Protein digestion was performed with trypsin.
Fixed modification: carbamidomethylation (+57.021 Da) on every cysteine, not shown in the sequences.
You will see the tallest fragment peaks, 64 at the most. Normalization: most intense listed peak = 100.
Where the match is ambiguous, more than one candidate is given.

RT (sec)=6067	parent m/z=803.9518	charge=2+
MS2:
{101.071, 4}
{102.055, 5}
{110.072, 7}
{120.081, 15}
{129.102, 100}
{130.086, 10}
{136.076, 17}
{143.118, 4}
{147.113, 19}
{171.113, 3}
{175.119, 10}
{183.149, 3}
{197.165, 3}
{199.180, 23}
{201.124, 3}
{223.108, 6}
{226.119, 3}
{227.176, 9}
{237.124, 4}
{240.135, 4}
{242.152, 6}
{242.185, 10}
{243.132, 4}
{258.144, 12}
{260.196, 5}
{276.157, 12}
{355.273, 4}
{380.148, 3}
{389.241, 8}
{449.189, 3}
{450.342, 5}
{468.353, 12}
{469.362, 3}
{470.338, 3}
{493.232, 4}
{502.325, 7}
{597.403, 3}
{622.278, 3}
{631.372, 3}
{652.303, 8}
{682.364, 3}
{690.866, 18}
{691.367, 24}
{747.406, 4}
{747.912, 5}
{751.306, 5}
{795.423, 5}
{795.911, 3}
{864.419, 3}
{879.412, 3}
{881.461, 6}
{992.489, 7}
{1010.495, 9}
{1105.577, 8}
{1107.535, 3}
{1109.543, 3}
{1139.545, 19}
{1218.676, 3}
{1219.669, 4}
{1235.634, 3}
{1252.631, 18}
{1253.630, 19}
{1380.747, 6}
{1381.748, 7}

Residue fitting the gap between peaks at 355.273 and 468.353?
The step is 113.080; leucine or isoleucine (L/I) has residue mass 113.084 and matches it.

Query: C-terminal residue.
The residue is lysine (K).

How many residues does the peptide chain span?
Residue count: 13.

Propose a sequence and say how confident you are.
LLKLEESYELIEK [secure]

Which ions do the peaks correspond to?
- 147.113: y1
- 276.157: y2
- 389.241: y3
- 502.325: y4
- 631.372: y5
- 881.461: y7
- 1010.495: y8
- 1139.545: y9
- 1252.631: y10
- 1380.747: y11
- 690.866: y11^2
- 747.406: y12^2
- 227.176: b2
- 355.273: b3
- 468.353: b4
- 597.403: b5
- 1105.577: b9
- 1218.676: b10
- 129.102: y1-H2O
- 130.086: y1-NH3
- 258.144: y2-H2O
- 864.419: y7-NH3
- 992.489: y8-H2O
- 682.364: y11-NH3^2
- 450.342: b4-H2O
- 199.180: a2
- 795.423: parent-NH3^2
- 242.185: int(LK)
- 243.132: int(LE)
- 380.148: int(ESY)
- 493.232: int(SYEL)
- 102.055: imm. E
- 136.076: imm. Y
- 691.367: y11^2 isotope
- 747.912: y12^2 isotope
- 1219.669: b10 isotope
- 1253.630: y10 isotope
- 1381.748: y11 isotope

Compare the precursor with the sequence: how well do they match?
Since the calculated m/z is 803.9505, the error works out to +1.6 ppm.